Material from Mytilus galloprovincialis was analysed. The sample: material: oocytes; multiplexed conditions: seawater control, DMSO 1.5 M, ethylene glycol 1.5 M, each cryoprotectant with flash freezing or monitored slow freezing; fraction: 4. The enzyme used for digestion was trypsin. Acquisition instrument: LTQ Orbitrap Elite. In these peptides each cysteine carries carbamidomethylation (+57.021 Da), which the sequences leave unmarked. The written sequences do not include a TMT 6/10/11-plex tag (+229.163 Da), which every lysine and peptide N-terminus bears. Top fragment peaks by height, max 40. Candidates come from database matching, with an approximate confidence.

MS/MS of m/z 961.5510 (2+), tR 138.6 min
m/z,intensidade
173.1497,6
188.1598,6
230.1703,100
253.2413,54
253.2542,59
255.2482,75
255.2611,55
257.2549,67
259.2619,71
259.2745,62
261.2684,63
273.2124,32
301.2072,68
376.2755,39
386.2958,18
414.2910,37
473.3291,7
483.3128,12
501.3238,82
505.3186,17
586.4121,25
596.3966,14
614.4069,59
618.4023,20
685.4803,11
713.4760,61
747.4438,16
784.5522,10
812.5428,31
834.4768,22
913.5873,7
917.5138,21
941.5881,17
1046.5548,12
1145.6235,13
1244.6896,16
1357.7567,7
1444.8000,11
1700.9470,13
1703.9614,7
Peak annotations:
376.2755 y1 +K
505.3186 y2 +E
618.4023 y3 +L
747.4438 y4 +E
834.4768 y5 +S
301.2072 b1 +A
414.2910 b2 +I
501.3238 b3 +S
614.4069 b4 +I
713.4760 b5 +V
812.5428 b6 +V
941.5881 b7 +E
917.5138 y6-CH4SO
1046.5548 y7-CH4SO
1145.6235 y8-CH4SO
1244.6896 y9-CH4SO
1444.8000 y11-CH4SO
483.3128 b3-H2O
596.3966 b4-H2O
273.2124 a1
386.2958 a2
473.3291 a3
586.4121 a4
685.4803 a5
784.5522 a6
913.5873 a7
230.1703 cleaved tag
Ranking:
1. AISIVVEM(+15.99)SELEK	99%
Bond coverage: 12 of 12
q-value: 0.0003
Protein: Vitellogenin (MGAL_10B083961, A0A8B6F3S5)
Precursor neutral mass: 1921.087 Da